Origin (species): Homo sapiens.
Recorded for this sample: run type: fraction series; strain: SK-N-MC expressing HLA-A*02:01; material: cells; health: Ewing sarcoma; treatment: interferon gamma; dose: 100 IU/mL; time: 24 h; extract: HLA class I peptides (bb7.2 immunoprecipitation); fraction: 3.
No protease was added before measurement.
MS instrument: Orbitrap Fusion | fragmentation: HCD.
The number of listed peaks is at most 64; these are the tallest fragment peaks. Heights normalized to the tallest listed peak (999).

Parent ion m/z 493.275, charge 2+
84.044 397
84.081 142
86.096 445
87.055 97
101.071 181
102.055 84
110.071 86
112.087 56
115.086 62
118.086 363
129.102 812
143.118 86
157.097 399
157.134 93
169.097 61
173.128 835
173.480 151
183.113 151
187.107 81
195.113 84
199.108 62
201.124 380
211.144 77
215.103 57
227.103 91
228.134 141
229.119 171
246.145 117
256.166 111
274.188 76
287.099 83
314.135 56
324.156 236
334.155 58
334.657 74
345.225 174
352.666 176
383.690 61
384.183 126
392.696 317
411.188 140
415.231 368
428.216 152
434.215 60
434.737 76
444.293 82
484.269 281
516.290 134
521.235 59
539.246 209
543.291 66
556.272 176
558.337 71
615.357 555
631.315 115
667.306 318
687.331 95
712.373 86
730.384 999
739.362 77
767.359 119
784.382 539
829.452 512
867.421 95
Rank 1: GVVDGNVARV
How sure: 0.99
Modified residues: none
Elemental formula: C41H72N14O14
Calculated mass: 984.5352 Da
Explained intensity: 43%
Source protein: Adenine DNA glycosylase (MUTYH, Q9UIF7)
Location: 230-239
Protein's organism: Homo sapiens
Peak annotations:
84.044 397 ?
84.081 142 ?
86.096 445 ?
87.055 97 N immonium
101.071 181 ?
102.055 84 ?
110.071 86 ?
112.087 56 R-NH3 immonium
115.086 62 ?
118.086 363 y1
129.102 812 a2
143.118 86 ?
157.097 399 b2
157.134 93 ?
169.097 61 ?
173.128 835 ?
173.480 151 ?
183.113 151 ?
187.107 81 internal-VD-CO
195.113 84 ?
199.108 62 ?
201.124 380 ?
211.144 77 ?
215.103 57 internal-VD
227.103 91 ?
228.134 141 ?
229.119 171 ?
246.145 117 ?
256.166 111 b3
274.188 76 y2
287.099 83 internal-DGN
314.135 56 ?
324.156 236 ?
334.155 58 ?
334.657 74 ?
345.225 174 y3
352.666 176 ?
383.690 61 ?
384.183 126 ?
392.696 317 ?
411.188 140 ?
415.231 368 y8++
428.216 152 b5
434.215 60 ?
434.737 76 b9++
444.293 82 y4
484.269 281 precursor-H2O++
516.290 134 ?
521.235 59 ?
539.246 209 ?
543.291 66 ?
556.272 176 ?
558.337 71 y5
615.357 555 y6
631.315 115 ?
667.306 318 ?
687.331 95 ?
712.373 86 ?
730.384 999 y7
739.362 77 ?
767.359 119 ?
784.382 539 ?
829.452 512 y8
867.421 95 ?
Another precursor seems to contribute: SLPPESQQV, charge 2, m/z 492.75; its peaks: b2 201.124, y2 246.145, y6 687.331, b7 739.362, y7 784.382, b8 867.421